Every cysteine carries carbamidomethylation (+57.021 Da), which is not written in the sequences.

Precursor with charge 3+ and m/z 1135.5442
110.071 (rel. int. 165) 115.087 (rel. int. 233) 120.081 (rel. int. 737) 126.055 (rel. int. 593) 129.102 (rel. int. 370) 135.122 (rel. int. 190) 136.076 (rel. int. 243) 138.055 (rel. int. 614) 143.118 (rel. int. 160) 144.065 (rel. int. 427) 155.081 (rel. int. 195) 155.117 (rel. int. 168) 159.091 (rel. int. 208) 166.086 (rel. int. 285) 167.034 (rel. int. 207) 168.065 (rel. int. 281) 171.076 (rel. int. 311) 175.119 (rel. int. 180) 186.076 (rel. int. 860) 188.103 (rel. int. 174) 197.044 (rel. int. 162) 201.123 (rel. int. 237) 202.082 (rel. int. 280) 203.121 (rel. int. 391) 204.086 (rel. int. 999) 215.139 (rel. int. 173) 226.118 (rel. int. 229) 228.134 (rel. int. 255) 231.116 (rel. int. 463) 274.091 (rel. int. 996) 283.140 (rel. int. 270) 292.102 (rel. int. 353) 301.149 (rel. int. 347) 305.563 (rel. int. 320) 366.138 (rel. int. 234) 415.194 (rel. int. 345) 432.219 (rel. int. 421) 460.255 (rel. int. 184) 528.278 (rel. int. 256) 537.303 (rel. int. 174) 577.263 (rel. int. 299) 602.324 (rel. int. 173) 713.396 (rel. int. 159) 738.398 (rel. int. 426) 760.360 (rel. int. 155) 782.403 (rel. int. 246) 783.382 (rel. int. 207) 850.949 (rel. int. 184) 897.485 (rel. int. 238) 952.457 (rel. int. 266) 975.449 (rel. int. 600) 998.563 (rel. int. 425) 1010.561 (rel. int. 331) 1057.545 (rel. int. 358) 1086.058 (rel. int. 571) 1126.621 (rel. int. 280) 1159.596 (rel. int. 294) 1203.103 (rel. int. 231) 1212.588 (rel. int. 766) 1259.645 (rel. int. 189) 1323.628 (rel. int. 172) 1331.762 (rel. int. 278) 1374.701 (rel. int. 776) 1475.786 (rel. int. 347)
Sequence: unassigned
Neutral mass: 3403.611 Da

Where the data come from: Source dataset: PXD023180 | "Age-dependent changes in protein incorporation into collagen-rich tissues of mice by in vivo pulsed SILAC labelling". Taxonomy: Mus musculus. Bone/cartilage: DTT/IAA, 4 M GuHCl, trypsin; plasma and cryomilled skin: urea/SDS extraction, methanol/chloroform precipitation, trypsin; C18 SPE. Nano-LC (50 cm EASY-Spray, 60 min gradient) on Orbitrap Fusion Lumos or Q Exactive HF. Experimental condition: treatment: pulsed SILAC heavy lysine diet. Peptides were produced with trypsin as the protease. The data were collected using HCD fragmentation.